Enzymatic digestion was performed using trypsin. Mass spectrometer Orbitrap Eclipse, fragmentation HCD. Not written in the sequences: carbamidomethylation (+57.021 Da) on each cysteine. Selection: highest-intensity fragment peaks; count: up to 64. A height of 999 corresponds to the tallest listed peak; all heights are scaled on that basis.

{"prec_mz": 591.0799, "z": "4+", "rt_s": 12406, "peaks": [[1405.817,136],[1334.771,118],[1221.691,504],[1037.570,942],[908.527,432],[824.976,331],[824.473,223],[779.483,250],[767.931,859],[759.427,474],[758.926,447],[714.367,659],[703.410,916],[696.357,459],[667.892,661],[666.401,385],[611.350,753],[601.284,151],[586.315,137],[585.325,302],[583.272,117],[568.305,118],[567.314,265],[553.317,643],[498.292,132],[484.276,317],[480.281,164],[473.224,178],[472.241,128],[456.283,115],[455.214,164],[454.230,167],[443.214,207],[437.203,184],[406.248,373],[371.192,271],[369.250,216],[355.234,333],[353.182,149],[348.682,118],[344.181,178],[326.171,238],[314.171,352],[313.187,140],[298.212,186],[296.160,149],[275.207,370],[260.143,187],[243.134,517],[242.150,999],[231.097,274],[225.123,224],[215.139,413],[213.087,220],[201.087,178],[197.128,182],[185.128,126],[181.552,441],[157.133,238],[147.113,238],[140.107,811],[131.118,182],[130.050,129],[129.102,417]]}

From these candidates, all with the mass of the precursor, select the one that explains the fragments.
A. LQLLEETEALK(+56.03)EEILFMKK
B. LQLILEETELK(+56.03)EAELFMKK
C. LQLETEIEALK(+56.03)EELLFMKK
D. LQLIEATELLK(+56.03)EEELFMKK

Choose C, LQLETEIEALK(+56.03)EELLFMKK.

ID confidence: 90%
Marked peaks:
y1-H2O	129.102
y1	147.113
internal AL-CO	157.133
internal AL	185.128
internal EA	201.087
internal ET-H2O	213.087
internal LE-CO	215.139
b2-NH3	225.123
internal ET	231.097
b2	242.150
internal LE	243.134
internal MK	260.143
y2	275.207
internal K(+56.03)E-H2O	296.160
internal LK(+56.03)	298.212
internal K(+56.03)E	314.171
internal LET-H2O	326.171
internal LET	344.181
internal QLE-H2O	353.182
b3	355.234
internal ALK(+56.03)	369.250
internal QLE	371.192
y3	406.248
internal K(+56.03)EE	443.214
a4	456.283
internal QLET	472.241
internal LETE	473.224
b4	484.276
internal EALK(+56.03)	498.292
y4	553.317
b5-H2O	567.314
b5	585.325
y9^2	611.350
y5	666.401
y10^2	667.892
b6-H2O	696.357
y11^2	703.410
b6	714.367
y12-H2O^2	758.926
y12-H2O^2 M+1	759.427
y12^2	767.931
y6	779.483
y13^2	824.473
y13^2 M+1	824.976
y7	908.527
y8	1037.570
y9	1221.691
y10	1334.771
y11	1405.817